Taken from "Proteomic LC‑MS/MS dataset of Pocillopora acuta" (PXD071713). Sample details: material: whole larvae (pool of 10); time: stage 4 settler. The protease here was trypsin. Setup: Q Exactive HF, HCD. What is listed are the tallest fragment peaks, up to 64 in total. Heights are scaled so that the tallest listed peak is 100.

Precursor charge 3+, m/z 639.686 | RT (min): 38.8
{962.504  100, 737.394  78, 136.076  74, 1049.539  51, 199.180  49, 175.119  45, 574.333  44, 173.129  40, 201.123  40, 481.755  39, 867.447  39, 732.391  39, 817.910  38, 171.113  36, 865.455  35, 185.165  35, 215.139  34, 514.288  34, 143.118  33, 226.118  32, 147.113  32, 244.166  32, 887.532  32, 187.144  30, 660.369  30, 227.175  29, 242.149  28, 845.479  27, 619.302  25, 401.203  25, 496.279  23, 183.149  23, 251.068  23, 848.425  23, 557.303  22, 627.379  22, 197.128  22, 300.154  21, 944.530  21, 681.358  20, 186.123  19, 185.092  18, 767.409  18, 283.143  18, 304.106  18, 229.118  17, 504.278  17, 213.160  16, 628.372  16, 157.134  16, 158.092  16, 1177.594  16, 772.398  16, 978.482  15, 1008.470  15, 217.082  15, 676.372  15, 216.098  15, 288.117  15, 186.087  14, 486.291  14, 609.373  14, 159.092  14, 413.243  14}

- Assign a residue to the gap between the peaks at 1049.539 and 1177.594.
  A difference of 128.055 is observed; it matches glutamine (Q), residue mass 128.059.

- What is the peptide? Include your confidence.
  1. LTADLILQSPQYTNALR | 99%

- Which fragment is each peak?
  962.504 → y8
737.394 → y6
136.076 → imm. Y
1049.539 → y9
199.180 → int. LI-CO
175.119 → y1
574.333 → y5
201.123 → int. DL-CO
481.755 → y8++
865.455 → y7
215.139 → b2
514.288 → b5
226.118 → int. PQ
187.144 → a2
227.175 → int. LI
242.149 → int. LQ
401.203 → b4
496.279 → b5-H2O
848.425 → y7-NH3
557.303 → y5-NH3
627.379 → b6
197.128 → b2-H2O
300.154 → int. ADL
185.092 → int. SP
229.118 → int. DL
158.092 → y1-NH3
1177.594 → y10
216.098 → int. QS
288.117 → int. TAD
186.087 → int. NA
486.291 → a5
413.243 → int. ADLI

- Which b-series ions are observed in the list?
  b2, b4, b5 and b6.